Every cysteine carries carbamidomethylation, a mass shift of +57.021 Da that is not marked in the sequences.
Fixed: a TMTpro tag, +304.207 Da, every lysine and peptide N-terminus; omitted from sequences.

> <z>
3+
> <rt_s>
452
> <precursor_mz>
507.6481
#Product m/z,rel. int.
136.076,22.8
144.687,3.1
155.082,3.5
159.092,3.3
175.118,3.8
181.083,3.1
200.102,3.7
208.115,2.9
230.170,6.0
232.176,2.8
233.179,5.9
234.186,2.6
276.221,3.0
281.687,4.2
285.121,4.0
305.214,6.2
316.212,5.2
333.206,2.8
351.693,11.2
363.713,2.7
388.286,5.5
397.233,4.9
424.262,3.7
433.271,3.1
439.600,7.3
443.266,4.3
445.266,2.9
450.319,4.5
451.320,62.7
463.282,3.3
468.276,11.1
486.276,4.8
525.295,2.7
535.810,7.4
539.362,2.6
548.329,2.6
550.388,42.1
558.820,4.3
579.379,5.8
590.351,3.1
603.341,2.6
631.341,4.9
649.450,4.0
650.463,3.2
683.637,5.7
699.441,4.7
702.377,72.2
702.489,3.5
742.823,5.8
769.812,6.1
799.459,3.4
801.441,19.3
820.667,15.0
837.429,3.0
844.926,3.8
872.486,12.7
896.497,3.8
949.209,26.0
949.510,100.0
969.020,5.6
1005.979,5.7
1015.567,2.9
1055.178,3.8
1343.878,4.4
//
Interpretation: YYAVAVVK
Confidence: firm
Modifications: only the fixed ones
Chemical formula: C61[13C]14H119N11[15N]4O17
Calculated mass: 1519.9259 Da
Mass error: -2.3 ppm
Share of listed intensity explained: 42%
Precursor neutral mass: 1519.922 Da
Order not shown by the fragments: none
Fragment matches: 451.320 [y1 +K]; 550.388 [y2 +V]; 649.450 [y3 +V]; 468.276 [b1 +Y]; 631.341 [b2 +Y]; 702.377 [b3 +A]; 801.441 [b4 +V]; 872.486 [b5 +A]; 603.341 [a2]; 136.076 [imm. Y]; 305.214 [tag ion]

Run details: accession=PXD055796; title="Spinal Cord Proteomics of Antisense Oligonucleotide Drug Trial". The sample under study is from Homo sapiens. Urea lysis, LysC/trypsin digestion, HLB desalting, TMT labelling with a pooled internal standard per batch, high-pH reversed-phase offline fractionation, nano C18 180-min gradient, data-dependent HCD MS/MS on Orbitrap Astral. Sample conditions: run type: fraction series; material: spinal cord tissue; extract: high-pH reversed-phase peptide fraction; fraction: 25. The protein sample was treated with trypsin for digestion. The measurements used Orbitrap Astral as the mass spectrometer and HCD for fragmentation.